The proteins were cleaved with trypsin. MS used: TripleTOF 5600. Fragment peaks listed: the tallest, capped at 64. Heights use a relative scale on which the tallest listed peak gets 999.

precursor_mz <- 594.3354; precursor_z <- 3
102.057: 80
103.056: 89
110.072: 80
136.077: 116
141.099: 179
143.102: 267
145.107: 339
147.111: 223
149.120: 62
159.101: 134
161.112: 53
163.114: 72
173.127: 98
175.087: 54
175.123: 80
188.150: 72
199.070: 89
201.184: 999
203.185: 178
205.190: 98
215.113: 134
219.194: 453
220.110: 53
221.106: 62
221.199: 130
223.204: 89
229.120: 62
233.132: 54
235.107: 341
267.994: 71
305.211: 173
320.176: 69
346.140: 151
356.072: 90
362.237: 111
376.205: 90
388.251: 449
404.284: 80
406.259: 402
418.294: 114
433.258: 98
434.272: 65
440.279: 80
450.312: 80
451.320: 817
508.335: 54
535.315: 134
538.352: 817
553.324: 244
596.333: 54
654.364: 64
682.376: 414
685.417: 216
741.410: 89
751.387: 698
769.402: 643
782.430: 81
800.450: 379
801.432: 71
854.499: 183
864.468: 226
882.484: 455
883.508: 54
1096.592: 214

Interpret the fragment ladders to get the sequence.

The precursor has m/z 594.3354 and charge 3+, which gives a neutral mass of 1779.984 Da.

y ladder, read from the C-terminal end, beginning with water plus a proton (19.018):
y1 451.320: +432.302 = K(+304.21)
y2 538.352: +87.032 = S
y3 685.417: +147.065 = F
y4 800.450: +115.033 = D
Gap from the last y ion to MH+: 980.54 = a gap (residues unknown)

b ions, from the N-terminus, starting at a proton (1.007):
b1 406.259: +405.252 = T with the terminal +304.21
b2 553.324: +147.065 = F
b3 682.376: +129.052 = E
b4 769.402: +87.026 = S
b5 882.484: +113.082 = L/I
b7 1096.592: +214.108 = a gap, perhaps D + V
From the final b ion to the full peptide (MH+, water subtracted): 666.39 = a gap (residues unknown)

From b 882.484, y 800.450 and the neutral mass: 99.06 = V

Sequence matched: [iTRAQ8plex]-TFESLVDFSK[iTRAQ8plex] (theoretical mass 1779.987 Da). Caveat: nothing in these steps tells L from I.

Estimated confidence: 99%
Peak assignments: 235.107 is internal-FS; 305.211 is cleaved tag; 406.259 is b1; 451.320 is y1; 535.315 is b2-H2O; 538.352 is y2; 553.324 is b2; 654.364 is a3; 682.376 is b3; 685.417 is y3; 741.410 is a4; 751.387 is b4-H2O; 769.402 is b4; 782.430 is y4-H2O; 800.450 is y4; 854.499 is a5; 864.468 is b5-H2O; 882.484 is b5; 1096.592 is b7